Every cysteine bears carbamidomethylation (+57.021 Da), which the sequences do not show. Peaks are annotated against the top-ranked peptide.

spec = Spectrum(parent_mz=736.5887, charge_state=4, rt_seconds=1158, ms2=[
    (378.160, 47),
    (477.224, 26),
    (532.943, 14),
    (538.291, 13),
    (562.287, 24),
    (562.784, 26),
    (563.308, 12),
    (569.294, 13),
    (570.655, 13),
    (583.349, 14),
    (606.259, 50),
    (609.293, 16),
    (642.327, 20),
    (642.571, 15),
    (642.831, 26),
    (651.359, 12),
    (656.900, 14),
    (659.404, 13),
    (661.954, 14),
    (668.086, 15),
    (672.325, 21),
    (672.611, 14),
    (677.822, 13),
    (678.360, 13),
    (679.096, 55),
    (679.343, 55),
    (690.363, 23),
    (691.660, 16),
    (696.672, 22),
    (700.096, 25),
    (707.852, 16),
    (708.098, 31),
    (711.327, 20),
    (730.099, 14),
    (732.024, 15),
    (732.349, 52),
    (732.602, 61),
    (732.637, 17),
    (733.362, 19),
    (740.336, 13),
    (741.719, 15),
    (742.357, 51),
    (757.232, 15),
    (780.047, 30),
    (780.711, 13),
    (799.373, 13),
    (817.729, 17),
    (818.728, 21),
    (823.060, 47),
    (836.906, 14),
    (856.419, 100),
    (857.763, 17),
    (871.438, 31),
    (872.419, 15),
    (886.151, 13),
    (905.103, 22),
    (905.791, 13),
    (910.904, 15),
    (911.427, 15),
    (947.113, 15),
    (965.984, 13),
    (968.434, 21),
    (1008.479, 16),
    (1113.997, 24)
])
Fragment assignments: [(562.287, "y(9)^2"), (562.784, "y(9)^2 iso1"), (569.294, "b(14)^3"), (606.259, "b(5)"), (651.359, "y(5)"), (691.660, "b(17)^3"), (696.672, "y(17)^3"), (711.327, "b(12)^2"), (732.349, "p-17^4"), (732.602, "p-17^4 iso1"), (742.357, "y(18)^3"), (780.047, "y(19)^3"), (823.060, "y(20)^3"), (856.419, "b(7)"), (871.438, "y(7)"), (905.103, "y(22)^3"), (910.904, "b(15)^2"), (968.434, "b(16)^2"), (1008.479, "y(8)")]
Likeliest peptide: DDFVEIHGKHNERQDDHGYISREF
Probability: 0.80
Other candidates: nothing close
Observed mass: 2942.326 Da

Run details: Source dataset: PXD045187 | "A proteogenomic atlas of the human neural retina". Organism(s): Homo sapiens. The sample was digested using chymotrypsin. Instrument: timsTOF Pro 2.